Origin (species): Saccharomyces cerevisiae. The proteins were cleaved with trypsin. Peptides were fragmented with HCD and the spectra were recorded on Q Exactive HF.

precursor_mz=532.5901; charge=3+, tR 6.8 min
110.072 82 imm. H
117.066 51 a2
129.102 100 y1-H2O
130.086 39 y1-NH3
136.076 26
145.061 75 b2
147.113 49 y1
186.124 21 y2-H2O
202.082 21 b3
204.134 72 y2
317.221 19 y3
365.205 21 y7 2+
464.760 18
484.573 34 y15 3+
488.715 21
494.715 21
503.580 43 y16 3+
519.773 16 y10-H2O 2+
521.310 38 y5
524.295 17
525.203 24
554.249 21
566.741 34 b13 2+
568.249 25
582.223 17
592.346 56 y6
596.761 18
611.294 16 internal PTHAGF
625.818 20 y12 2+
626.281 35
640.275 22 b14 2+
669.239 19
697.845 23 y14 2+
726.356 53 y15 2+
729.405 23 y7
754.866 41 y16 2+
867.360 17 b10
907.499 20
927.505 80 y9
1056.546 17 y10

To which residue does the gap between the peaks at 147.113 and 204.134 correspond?
With a residue mass of 57.021, glycine (G) matches the gap of 57.021.

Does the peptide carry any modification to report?
No, none to report.

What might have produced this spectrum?
SGGGSGHEPTHAGFIGK
Reliability: confident
Alternative assignments: none